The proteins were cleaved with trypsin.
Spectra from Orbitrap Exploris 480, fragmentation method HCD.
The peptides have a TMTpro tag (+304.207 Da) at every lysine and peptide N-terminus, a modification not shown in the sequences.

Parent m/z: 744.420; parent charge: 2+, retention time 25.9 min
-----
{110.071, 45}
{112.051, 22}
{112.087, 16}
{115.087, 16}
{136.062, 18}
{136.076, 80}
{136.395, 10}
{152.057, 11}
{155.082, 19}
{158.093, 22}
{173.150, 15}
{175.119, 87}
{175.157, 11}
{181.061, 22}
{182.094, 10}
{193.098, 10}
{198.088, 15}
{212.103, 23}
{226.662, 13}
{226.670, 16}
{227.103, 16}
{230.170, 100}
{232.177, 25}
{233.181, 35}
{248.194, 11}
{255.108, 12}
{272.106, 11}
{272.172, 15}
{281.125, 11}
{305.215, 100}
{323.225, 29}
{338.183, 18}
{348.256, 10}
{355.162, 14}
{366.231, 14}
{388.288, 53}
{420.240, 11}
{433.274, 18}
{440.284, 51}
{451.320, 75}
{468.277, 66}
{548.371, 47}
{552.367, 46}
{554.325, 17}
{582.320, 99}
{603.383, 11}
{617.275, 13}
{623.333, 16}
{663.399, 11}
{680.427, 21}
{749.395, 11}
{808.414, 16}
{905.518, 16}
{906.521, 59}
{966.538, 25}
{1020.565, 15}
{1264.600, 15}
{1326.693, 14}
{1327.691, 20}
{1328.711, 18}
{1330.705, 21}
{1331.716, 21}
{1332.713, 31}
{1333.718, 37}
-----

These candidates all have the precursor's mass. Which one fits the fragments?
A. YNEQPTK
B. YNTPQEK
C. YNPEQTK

The answer is C. Matches among the b and y ions: 6 for A, 5 for B and 8 for C.

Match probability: 0.99
Interpreted peaks: whole tag at 305.215, b2 at 582.320, imm(Y) at 136.076, y1 at 451.320, b1 at 468.277, y5 at 906.521, a1 at 440.284, y2 at 552.367, y3 at 680.427, a2 at 554.325, b4 at 808.414, y6 at 1020.565, internal-PEQ at 355.162, y3-NH3 at 663.399